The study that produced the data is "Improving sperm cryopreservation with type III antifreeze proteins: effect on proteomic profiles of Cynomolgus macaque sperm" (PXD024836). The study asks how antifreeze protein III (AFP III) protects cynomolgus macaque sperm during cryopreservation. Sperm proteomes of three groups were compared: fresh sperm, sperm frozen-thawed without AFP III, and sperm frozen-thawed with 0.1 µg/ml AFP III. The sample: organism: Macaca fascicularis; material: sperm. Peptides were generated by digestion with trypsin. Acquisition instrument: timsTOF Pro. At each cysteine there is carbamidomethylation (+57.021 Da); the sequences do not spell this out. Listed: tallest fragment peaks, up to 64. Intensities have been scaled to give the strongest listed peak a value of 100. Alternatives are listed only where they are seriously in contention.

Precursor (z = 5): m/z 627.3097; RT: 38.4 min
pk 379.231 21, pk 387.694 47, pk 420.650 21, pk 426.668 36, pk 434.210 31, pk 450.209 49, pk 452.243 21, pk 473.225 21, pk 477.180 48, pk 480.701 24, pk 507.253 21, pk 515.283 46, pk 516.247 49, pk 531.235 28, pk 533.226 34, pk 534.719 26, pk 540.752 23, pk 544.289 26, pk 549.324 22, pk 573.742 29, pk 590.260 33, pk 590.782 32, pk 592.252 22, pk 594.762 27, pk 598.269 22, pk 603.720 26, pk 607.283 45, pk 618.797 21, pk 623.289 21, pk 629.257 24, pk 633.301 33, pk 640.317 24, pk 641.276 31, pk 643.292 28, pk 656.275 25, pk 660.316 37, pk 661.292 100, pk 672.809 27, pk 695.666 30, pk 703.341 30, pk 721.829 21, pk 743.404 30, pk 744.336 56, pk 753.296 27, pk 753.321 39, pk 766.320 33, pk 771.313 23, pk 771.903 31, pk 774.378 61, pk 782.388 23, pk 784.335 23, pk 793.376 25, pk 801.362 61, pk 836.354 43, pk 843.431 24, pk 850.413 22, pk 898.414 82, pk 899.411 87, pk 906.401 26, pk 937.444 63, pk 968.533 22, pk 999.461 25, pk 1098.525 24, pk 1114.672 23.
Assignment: ALSDHHIYLEGTLLKPN[Deamidated]MVTPGHACTQK
Estimated confidence: 65%
Also possible: ALSDHHIYLEGTLLKPNMVTPGHACTQK picked at isotope +1 (prob. 15%)
A deamidated peptide is hard to tell from a heavier isotope of the unmodified one.
Neutral mass: 3131.512 Da
Peak labels (best match):
- b7^2, 387.694
- SDHH internal, 477.180
- y10-H2O^2, 540.752
- y5-NH3, 590.260
- y5, 607.283
- b11^2, 618.797
- a6, 633.301
- b6-H2O, 643.292
- b12-H2O^2, 660.316
- b6, 661.292
- y12^2, 672.809
- y6, 744.336
- b7, 774.378
- y7-NH3, 784.335
- y7, 801.362
- y8, 898.414
- y8 iso1, 899.411
- b8, 937.444
- y9, 999.461
- y10, 1098.525